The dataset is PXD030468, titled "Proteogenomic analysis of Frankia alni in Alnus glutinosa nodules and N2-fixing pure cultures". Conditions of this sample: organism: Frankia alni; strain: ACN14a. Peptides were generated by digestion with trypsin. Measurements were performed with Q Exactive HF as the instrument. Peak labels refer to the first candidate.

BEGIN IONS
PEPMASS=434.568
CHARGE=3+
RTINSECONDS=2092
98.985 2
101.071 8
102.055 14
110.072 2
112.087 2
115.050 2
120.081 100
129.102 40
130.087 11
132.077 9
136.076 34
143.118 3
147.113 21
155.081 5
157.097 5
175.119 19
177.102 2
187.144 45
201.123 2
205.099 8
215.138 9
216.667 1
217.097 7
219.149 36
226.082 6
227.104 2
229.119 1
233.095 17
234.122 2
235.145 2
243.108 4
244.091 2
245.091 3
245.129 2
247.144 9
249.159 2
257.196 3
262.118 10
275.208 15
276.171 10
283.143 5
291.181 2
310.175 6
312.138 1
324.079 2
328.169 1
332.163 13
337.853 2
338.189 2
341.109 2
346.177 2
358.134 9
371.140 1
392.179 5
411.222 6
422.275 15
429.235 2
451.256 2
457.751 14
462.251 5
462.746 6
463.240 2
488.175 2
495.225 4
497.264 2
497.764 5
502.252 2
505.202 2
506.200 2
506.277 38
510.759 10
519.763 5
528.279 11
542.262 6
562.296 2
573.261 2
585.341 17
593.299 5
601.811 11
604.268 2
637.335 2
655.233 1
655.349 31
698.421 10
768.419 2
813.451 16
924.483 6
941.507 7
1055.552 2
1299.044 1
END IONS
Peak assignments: 101.07: Q immonium, 120.08: F immonium, 129.10: y1-H2O, 130.09: y1-NH3, 136.08: Y immonium, 147.11: y1, 201.12: int. DL-CO, 219.15: a2, 229.12: int. DL, 234.12: int. FN-CO, 243.11: int. NQ, 244.09: int. QD, 247.14: b2, 257.20: y2-H2O, 262.12: int. FN, 275.21: y2, 276.17: int. FK, 358.13: int. NQD, 392.18: int. DLY, 422.28: y3, 462.25: y7-H2O 2+, 462.75: y7-NH3 2+, 505.20: int. FNQD, 519.76: y8-NH3 2+, 528.28: y8 2+, 585.34: y4, 593.30: y9-NH3 2+, 601.81: y9 2+, 604.27: b5, 698.42: y5, 813.45: y6, 924.48: y7-NH3, 941.51: y7, 1055.55: y8
Potential peptides:
1. VFNQDLYFKK [0.99]
Modifications: none
Intensity explained: 56%
Cleavages seen: 9 of 9
Residues whose order the peaks leave open: none